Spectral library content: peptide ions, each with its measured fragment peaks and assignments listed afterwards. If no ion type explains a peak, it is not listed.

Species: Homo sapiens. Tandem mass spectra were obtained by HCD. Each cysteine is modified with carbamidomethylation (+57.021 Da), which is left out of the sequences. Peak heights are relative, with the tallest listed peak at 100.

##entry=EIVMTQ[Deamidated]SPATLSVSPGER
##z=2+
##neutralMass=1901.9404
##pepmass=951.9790
mass/charge, norm. int. (%), assignment
104.0533, 5, imm(M)
175.1191, 11, y1
201.1234, 5, internal-LS
215.0847, 5, internal-MT-H2O
215.1392, 29, a2
225.1234, 6, b2-H2O
231.0978, 5, internal-TQ[Deamidated]
231.1163, 6, internal-VM
233.0953, 8, internal-MT
243.1340, 51, b2
318.1295, 5, internal-TQ[Deamidated]S
324.1922, 15, b3-H2O
342.2024, 42, b3
449.1695, 6, internal-MTQ[Deamidated]S
458.2358, 25, y4
473.2434, 7, b4
545.2681, 32, y5
556.2797, 7, b5-H2O
557.2938, 5, y11^2+
574.2910, 6, b5
644.3409, 7, y6
685.3244, 7, b6-H2O
731.3693, 32, y7
772.3582, 6, b7-H2O
844.4546, 13, y8
878.9371, 5, y17-NH3^2+
945.5026, 12, y9
1016.5389, 7, y10
1113.5906, 100, y11
1200.6226, 66, y12
1329.6667, 31, y13
1430.7129, 45, y14
1561.7565, 23, y15
1660.8187, 6, y16
Reliability: near certain

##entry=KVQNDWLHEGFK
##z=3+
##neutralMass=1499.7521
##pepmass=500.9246
mass/charge, norm. int. (%), assignment
101.0715, 7, imm(Q)
101.1078, 6, a1
110.0717, 43, imm(H)
120.0812, 26, imm(F)
129.1025, 100, y1-H2O
130.0865, 29, y1-NH3
147.1129, 31, y1
159.0918, 45, imm(W)
200.1761, 3, a2
228.1345, 8, internal-VQ
267.1087, 11, internal-HE
294.1812, 5, y2
309.1558, 18, y5^2+
351.2025, 19, y3
358.1361, 6, internal-QND
450.2252, 5, y7-NH3^2+
458.7381, 3, y7^2+
462.2345, 8, y4-H2O
471.1998, 8, internal-HEGF
480.2455, 20, y4
495.2491, 9, precursor-NH3^3+
495.5820, 11, precursor-NH3^3+ isotope
511.2624, 10, b8^2+
568.2722, 11, b5-NH3
573.2700, 3, y9^2+
575.7870, 5, b9^2+
585.2993, 20, b5
595.7818, 5, b10-NH3^2+
604.2947, 11, b10^2+
617.3044, 47, y5
628.2966, 12, y10-H2O^2+
628.7921, 25, y10-NH3^2+
669.3209, 5, b11-NH3^2+
678.3278, 3, y11-NH3^2+
686.8356, 6, y11^2+
687.3389, 7, y11^2+ isotope
730.3885, 20, y6
754.3553, 6, b6-NH3
771.3784, 11, b6
884.4638, 8, b7
885.4651, 9, b7 isotope
916.4670, 7, y7
1145.5365, 11, y9
Reliability: near certain

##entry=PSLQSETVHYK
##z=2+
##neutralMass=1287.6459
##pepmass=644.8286
mass/charge, norm. int. (%), assignment
110.0714, 18, imm(H)
129.1020, 18, y1-H2O
130.0857, 9, y1-NH3
136.0757, 13, imm(Y)
147.1124, 16, y1
157.0968, 30, a2
167.0811, 14, b2-H2O
185.0916, 49, b2
242.1490, 48, internal-LQ
280.1640, 38, b3-H2O
298.1765, 17, b3
301.1296, 9, internal-HY
310.1754, 61, y2
426.2329, 35, b4
447.2337, 47, y3
490.2481, 13, b9^2+
552.7899, 11, y9^2+
635.8297, 29, precursor-H2O^2+
647.3531, 16, y5
776.3882, 28, y6
863.4202, 100, y7
974.4529, 45, y8-NH3
979.4902, 12, b9
991.4787, 44, y8
1104.5466, 53, y9
1191.5879, 52, y10
Reliability: near certain

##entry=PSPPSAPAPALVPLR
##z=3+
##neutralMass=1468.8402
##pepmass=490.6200
mass/charge, norm. int. (%), assignment
141.1023, 38, internal-AP-CO
157.0972, 3, a2
169.0972, 60, internal-AP
175.1190, 30, y1
185.0925, 3, b2
195.1119, 3, internal-PP
197.1285, 4, internal-VP
264.1339, 4, b3-H2O
282.1811, 26, internal-PAL
288.2022, 3, y2
353.1823, 20, internal-PPSA
368.2302, 4, y3-NH3
381.2497, 6, internal-PALV
383.2541, 13, y7^2+
385.2562, 93, y3
484.3242, 64, y4
519.2568, 51, b6-H2O
521.2751, 20, internal-PPSAPA
537.2673, 88, b6
597.4088, 98, y5
668.4474, 46, y6
687.3477, 22, b8-H2O
705.3566, 49, b8
765.4982, 100, y7
836.5367, 6, y8
873.4476, 6, b10
Reliability: near certain

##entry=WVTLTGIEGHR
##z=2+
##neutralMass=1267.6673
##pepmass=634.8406
mass/charge, norm. int. (%), assignment
110.0717, 2, imm(H)
158.0921, 1, y1-NH3
159.0914, 22, imm(W)
175.1187, 11, y1
187.1441, 9, internal-TL-CO
195.0874, 2, internal-GH
201.1230, 2, internal-VT
215.1388, 6, internal-TL
258.1597, 67, a2
286.1546, 21, b2
295.1500, 2, y2-NH3
312.1761, 2, y2
316.1855, 2, internal-TLT
369.1965, 23, y3
385.2015, 4, y7^2+
387.2024, 11, b3
482.2752, 2, b4-H2O
483.2645, 4, y9-H2O^2+
492.2654, 2, y9^2+
498.2412, 10, y4
611.3249, 7, y5
625.8325, 1, precursor-H2O^2+
626.3281, 7, precursor-NH3^2+
651.3156, 3, y6-NH3
668.3460, 37, y6
752.3662, 3, y7-NH3
769.3934, 53, y7
882.4783, 25, y8
939.4950, 4, b9-H2O
965.5238, 6, y9-H2O
966.5068, 5, y9-NH3
983.5256, 100, y9
1082.5923, 10, y10
Reliability: near certain